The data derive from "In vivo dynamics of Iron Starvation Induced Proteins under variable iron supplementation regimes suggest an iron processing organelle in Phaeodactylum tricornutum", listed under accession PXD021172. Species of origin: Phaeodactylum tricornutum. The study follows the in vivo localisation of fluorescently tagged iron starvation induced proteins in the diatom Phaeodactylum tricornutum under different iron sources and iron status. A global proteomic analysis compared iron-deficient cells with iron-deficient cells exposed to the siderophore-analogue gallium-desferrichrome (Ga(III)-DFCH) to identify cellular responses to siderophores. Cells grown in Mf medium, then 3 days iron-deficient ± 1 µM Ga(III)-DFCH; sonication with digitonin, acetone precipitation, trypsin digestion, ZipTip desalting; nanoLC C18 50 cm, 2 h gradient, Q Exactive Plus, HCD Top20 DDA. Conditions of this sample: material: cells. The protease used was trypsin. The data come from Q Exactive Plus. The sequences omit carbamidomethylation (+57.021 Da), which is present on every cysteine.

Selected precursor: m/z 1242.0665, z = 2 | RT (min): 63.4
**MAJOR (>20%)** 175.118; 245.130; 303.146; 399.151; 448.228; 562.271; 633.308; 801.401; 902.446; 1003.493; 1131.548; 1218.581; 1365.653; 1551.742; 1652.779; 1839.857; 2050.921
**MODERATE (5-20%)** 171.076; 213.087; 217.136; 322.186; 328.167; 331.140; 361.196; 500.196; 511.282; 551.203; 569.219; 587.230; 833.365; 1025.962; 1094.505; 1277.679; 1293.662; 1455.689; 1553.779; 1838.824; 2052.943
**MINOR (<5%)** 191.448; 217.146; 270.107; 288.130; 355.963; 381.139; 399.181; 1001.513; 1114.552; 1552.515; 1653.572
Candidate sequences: {"IMTSPDGETWFSQTTPAANSWR": "99%"}
Modified residues: none; Molecular formula: C109H159N29O36S; Theoretical neutral mass: 2482.1223 Da; Precursor error: -1.6 ppm; Cleavages seen: 16 of 21; From protein: Uncharacterized protein (PTTT1_LOCUS32591, A0A8J9X8S0); Protein positions: 125-146; Precursor neutral mass: 2482.118 Da
Fragment ions: y1 (175.118), int PD (213.087), a2 (217.136), b2 (245.130), int PDG (270.107), b3-H2O (328.167), y2 (361.196), int PDGE (399.151), y3 (448.228), int PDGET (500.196), y4 (562.271), y5 (633.308), y7 (801.401), y8 (902.446), y9 (1003.493), y18^2 (1025.962), y10 (1131.548), y11 (1218.581), y12 (1365.653), y13 (1551.742), y14 (1652.779), y16 (1838.824), y18 (2050.921)